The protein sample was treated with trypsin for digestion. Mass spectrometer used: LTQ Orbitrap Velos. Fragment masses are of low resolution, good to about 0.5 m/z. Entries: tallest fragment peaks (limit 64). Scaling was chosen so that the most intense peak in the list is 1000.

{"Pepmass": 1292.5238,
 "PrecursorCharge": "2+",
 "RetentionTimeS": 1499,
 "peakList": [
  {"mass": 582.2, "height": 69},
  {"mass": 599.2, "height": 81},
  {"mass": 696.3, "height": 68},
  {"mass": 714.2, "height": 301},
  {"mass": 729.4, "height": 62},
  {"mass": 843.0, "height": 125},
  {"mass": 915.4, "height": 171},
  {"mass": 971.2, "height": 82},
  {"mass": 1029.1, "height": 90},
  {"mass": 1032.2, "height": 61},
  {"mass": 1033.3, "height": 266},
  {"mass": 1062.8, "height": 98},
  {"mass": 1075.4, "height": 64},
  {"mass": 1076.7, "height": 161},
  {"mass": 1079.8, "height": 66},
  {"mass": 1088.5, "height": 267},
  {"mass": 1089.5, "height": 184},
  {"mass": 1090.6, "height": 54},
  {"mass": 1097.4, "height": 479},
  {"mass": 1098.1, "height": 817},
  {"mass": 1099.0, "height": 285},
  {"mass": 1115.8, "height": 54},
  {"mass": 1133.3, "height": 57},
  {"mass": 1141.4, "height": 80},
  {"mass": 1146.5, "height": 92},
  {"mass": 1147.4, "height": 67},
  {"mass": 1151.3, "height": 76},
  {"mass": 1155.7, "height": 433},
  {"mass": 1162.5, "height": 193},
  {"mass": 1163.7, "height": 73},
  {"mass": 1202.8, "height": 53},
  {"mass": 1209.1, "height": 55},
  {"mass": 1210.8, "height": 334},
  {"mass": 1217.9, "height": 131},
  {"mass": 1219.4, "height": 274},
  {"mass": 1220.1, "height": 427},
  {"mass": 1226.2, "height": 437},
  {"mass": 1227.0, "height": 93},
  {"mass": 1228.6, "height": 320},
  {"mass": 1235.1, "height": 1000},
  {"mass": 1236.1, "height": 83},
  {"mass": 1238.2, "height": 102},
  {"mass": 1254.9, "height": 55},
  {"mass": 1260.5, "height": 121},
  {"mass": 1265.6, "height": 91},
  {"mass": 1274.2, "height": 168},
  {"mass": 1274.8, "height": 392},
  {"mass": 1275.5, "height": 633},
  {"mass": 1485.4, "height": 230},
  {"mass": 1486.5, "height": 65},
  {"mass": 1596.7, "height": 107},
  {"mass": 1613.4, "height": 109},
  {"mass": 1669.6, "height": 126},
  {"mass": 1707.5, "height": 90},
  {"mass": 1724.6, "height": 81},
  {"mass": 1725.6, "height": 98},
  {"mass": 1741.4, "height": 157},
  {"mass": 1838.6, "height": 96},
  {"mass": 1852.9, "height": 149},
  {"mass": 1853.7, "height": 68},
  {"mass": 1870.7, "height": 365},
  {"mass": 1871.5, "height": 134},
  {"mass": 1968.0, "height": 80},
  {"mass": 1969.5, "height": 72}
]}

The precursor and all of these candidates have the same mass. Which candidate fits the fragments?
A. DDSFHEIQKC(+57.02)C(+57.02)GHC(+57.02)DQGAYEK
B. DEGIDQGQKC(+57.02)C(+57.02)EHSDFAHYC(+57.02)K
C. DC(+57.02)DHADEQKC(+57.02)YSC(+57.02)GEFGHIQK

Answer: C (DC(+57.02)DHADEQKC(+57.02)YSC(+57.02)GEFGHIQK).

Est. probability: 99%
Fragment annotation:
582.2	y5
599.2	b5
696.3	b6-18
714.2	b6
729.4	y6
843.0	b7
915.4	y8
971.2	b8
1029.1	y17^2+
1075.4	y9
1088.5	y18-18^2+
1097.4	y18^2+
1155.7	b19^2+
1162.5	y10
1219.4	b20^2+
1226.2	y20-18^2+
1235.1	y20^2+
1485.4	y12
1486.5	y12 isotope
1596.7	y13-17
1613.4	y13
1669.6	b13
1724.6	y14-17
1725.6	y14-17 isotope
1838.6	b15-17
1870.7	y15
1871.5	y15 isotope